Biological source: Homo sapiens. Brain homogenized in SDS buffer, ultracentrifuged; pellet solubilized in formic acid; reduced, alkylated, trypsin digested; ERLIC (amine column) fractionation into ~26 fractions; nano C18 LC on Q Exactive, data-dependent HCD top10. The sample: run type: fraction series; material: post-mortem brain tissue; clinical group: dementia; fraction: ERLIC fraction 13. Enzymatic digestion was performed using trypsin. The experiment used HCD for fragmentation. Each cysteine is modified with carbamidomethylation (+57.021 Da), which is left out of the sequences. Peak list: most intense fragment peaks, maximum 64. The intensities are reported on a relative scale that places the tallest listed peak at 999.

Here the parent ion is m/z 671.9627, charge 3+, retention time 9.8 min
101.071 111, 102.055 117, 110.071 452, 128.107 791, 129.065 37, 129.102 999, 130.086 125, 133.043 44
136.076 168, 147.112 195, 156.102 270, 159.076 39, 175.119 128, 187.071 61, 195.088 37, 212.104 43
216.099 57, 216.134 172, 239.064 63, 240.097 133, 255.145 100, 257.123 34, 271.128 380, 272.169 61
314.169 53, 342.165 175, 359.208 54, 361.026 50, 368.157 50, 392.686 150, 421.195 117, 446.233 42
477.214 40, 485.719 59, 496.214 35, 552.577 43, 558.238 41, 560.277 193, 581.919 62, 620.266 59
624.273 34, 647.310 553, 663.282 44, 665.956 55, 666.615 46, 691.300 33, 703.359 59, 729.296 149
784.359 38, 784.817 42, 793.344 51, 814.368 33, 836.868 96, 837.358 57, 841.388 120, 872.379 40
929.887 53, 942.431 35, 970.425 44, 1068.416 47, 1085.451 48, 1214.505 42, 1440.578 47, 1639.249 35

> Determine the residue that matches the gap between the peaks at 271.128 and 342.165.
With a residue mass of 71.037, alanine (A) matches the gap of 71.037.

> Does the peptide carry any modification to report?
Modified: yes (acetylation on the N-terminus).

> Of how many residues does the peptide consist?
The peptide is 18 residues long.

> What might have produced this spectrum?
(ac)-IDASKNEEDEGHSNSSPR (0.99)

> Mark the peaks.
102.055 -> imm. E, 110.071 -> imm. H, 128.107 -> a1, 156.102 -> b1, 159.076 -> int. AS, 175.119 -> y1, 187.071 -> int. DA, 195.088 -> int. GH, 216.134 -> int. SK, 255.145 -> y2-17, 271.128 -> b2, 272.169 -> y2, 314.169 -> a3, 342.165 -> b3, 359.208 -> y3, 392.686 -> y7(2+), 421.195 -> y8(2+), 446.233 -> y4, 477.214 -> y9-17(2+), 485.719 -> y9(2+), 558.238 -> y15(3+), 560.277 -> y5, 581.919 -> y16(3+), 620.266 -> y17(3+), 647.310 -> y6, 663.282 -> y12-18(2+), 665.956 -> parent-18(3+), 729.296 -> y13(2+), 784.359 -> y7, 784.817 -> b14(2+), 793.344 -> y14(2+), 836.868 -> y15(2+), 841.388 -> y8, 872.379 -> y16(2+), 929.887 -> y17(2+), 970.425 -> y9, 1068.416 -> y10-17, 1085.451 -> y10, 1214.505 -> y11, 1440.578 -> y13-17